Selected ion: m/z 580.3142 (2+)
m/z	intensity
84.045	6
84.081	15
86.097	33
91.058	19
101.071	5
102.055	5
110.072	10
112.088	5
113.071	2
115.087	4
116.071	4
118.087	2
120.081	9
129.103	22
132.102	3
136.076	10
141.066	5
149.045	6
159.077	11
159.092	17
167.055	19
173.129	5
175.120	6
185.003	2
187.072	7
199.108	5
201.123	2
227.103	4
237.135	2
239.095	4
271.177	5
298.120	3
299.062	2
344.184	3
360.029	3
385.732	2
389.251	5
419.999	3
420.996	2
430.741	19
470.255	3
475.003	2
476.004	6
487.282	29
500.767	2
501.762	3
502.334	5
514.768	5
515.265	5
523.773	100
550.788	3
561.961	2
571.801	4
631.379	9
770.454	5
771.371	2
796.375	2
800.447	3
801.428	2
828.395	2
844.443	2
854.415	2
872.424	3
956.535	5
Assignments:
132.102 → y1 +L
389.251 → y3 +TR
502.334 → y4 +L
631.379 → y5 +E
487.282 → y7^2 +WR
187.072 → b2 +GE
771.371 → b6
872.424 → b7 +T
514.768 → b8^2 +R
271.177 → y2-NH3
770.454 → y6-NH3
385.732 → y6-NH3^2
956.535 → y7-NH3
854.415 → b7-H2O
159.077 → a2
571.801 → precursor-NH3^2
344.184 → internal-ELT
84.045 → Imm-E-H2O
86.097 → Imm-L/I
102.055 → Imm-E
112.088 → Imm-R-NH3
159.092 → Imm-W
515.265 → b8^2 isotope
Interpretation: GEWRELTRL (0.99)
Modifications: none | Formula: C51H82N16O15 | Error: -0.6 ppm | Intensity explained: 35% | Backbone bonds with an ion: 6 of 8 | From protein: Kelch repeat and BTB domain-containing protein 11 (KBTBD11, O94819) | Species: Homo sapiens

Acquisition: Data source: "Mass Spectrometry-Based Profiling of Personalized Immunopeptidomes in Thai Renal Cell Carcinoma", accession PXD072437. Source organism: Homo sapiens. Immunopeptidomes of renal cell carcinoma tumours from 13 patients were profiled to find tumour-specific HLA class I ligands and neoantigens. Patient exome sequencing gave personalised protein databases. Peptides were identified by database search and de novo sequencing, and each tumour's peptides were fractionated and run as a fraction series. Sample details: material: kidney tumour tissue; clinical group: renal cell carcinoma; extract: HLA class I immunopeptides (W6/32 immunoprecipitation); fraction: 4. No protease step here; the peptides were measured undigested. MS/MS acquired on Q Exactive HF.